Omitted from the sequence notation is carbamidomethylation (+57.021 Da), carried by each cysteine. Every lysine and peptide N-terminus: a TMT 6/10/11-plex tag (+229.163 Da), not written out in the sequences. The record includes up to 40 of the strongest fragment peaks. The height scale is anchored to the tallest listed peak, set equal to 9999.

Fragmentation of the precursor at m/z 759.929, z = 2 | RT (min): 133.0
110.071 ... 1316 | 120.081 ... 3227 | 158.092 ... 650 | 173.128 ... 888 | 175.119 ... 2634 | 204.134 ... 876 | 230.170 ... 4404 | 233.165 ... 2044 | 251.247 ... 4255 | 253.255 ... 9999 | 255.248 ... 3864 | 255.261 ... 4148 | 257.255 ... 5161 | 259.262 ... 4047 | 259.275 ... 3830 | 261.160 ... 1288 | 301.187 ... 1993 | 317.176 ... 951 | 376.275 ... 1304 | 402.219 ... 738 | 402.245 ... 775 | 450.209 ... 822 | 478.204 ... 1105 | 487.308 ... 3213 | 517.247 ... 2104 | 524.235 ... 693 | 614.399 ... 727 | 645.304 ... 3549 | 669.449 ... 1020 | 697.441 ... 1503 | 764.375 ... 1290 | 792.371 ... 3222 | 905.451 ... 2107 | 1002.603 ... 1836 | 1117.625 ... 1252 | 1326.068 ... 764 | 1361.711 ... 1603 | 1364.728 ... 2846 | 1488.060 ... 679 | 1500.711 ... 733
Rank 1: GDDQFILVGVAR
Probability: 99%
Other contenders: none close
Mods: only the fixed ones
Calculated mass: 1517.8405 Da
Intensity explained: 30%
Bond coverage: 7 of 11
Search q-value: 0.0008
Precursor neutral mass: 1517.843 Da
Order not shown by the fragments: G1-D2, L7-V8, G9-A11
Fragment matches: 175.119: y1+; 402.245: y4+; 614.399: y6+; 1002.603: y9+; 402.219: b2+; 517.247: b3+; 645.304: b4+; 792.371: b5+; 905.451: b6+; 158.092: y1-NH3+; 764.375: a5+; 120.081: F immonium; 230.170: intact tag

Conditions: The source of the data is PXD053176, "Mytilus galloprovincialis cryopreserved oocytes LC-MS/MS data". Derived from Mytilus galloprovincialis. Protein extraction, acetone precipitation, TCEP reduction, iodoacetamide alkylation, trypsin digestion, TMT10plex labelling, multiplexing and pre-fractionation into 8 fractions; LC-ESI-MS/MS on an LTQ Orbitrap Elite. Conditions of this sample: material: oocytes; multiplexed conditions: seawater control, DMSO 1.5 M, ethylene glycol 1.5 M, each cryoprotectant with flash freezing or monitored slow freezing; fraction: 4. The digestion used trypsin. Analysis was carried out on LTQ Orbitrap Elite.